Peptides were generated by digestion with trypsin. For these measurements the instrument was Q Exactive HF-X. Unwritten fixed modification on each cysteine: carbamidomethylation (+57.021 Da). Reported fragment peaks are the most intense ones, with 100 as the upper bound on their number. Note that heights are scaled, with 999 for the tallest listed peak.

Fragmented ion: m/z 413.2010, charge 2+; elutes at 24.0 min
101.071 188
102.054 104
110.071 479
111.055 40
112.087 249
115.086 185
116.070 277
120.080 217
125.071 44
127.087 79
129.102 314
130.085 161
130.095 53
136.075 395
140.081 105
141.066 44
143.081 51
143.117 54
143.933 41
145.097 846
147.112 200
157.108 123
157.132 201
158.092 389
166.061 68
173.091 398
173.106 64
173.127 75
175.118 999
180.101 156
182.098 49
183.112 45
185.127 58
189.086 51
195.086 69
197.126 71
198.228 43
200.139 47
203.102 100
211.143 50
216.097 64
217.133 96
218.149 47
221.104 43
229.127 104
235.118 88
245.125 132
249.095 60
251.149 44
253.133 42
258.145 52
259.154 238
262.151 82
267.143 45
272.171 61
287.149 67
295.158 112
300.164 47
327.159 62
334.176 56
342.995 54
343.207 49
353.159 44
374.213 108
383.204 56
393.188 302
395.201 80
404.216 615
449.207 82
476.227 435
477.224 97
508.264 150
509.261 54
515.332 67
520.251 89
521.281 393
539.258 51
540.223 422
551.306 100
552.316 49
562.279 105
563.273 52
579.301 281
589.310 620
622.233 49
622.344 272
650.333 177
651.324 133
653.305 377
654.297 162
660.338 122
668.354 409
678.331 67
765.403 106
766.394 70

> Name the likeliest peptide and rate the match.
TALM[Oxidation]MSR (prob. 0.95)

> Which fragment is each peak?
{"112.087": "imm R-NH3", "145.097": "a2", "157.108": "y1-H2O", "158.092": "y1-NH3", "173.091": "b2", "175.118": "y1", "245.125": "y2-NH3", "262.151": "y2", "295.158": "y5-CH4SO++", "327.159": "y5++", "393.188": "y3", "476.227": "y4-CH4SO", "540.223": "y4", "589.310": "y5-CH4SO", "653.305": "y5"}
Probably co-isolated: RFFGAAR, 2+, precursor 412.73. Ions: y4 374.213, b4 508.264, y5 521.281, b5 579.301, b6 650.333